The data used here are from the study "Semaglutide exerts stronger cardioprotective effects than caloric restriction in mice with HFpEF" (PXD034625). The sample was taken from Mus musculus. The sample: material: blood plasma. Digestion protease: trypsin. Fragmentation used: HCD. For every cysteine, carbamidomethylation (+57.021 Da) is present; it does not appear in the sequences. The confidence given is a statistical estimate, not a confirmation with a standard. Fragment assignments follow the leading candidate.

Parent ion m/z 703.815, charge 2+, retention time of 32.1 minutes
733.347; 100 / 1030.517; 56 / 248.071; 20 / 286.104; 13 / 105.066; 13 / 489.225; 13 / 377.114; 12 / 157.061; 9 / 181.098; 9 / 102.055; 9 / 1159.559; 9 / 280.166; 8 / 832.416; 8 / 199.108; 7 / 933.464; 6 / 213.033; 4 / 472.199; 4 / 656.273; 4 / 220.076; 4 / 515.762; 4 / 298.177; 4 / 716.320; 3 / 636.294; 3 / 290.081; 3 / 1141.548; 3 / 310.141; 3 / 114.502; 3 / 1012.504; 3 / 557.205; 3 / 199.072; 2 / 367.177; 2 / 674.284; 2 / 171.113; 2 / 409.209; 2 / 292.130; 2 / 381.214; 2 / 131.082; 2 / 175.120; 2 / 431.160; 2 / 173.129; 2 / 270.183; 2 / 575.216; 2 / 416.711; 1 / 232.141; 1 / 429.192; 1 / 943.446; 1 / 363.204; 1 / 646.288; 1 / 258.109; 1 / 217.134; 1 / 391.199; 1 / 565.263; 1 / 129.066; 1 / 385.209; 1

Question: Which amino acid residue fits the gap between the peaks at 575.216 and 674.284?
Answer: The spacing of 99.068 matches valine (V), whose residue mass is 99.068.

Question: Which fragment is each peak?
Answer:
733.347 y6
1030.517 y9
248.071 b2
489.225 y4
377.114 b3
181.098 PT-H2O internal
102.055 E immonium
1159.559 y10
280.166 PTV-H2O internal
832.416 y7
199.108 PT internal
933.464 y8
472.199 y4-NH3
656.273 b6-H2O
220.076 a2
515.762 y9++
298.177 PTV internal
716.320 y6-NH3
636.294 y5
290.081 CE internal
1141.548 y10-H2O
1012.504 y9-H2O
557.205 b5-H2O
367.177 y6++
674.284 b6
171.113 PT-CO internal
175.120 y1
575.216 b5
416.711 y7++
232.141 y2
646.288 a6

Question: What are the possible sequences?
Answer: SCEPTVPFPCGR (prob. 0.99)